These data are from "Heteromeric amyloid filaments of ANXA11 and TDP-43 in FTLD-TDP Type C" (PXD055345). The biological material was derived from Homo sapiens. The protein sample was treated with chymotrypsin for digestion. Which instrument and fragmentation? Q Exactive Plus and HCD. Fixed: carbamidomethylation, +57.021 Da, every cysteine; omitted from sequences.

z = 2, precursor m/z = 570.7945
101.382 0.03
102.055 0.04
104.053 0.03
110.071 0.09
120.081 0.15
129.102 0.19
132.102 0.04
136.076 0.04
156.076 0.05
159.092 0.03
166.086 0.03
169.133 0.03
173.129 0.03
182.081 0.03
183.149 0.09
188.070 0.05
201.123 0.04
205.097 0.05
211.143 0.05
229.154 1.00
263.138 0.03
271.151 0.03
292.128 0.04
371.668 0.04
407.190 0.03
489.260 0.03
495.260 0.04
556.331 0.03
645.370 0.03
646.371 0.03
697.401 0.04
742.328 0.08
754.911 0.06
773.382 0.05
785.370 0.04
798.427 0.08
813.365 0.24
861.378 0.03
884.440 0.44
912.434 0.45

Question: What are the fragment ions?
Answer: 229.154 y2 | 912.434 b8 | 884.440 a8 | 813.365 b7 | 742.328 b6 | 211.143 y2-18 | 773.382 y7 | 371.668 b6(2+) | 102.055 E immonium | 785.370 a7 | 132.102 y1 | 271.151 b2 | 407.190 b7(2+) | 104.053 M immonium

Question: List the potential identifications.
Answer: NRPNMEAVPL
Confidence: very strong, 99%

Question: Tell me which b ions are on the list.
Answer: b2, b6, b7 and b8.

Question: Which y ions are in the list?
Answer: y1, y2 and y7.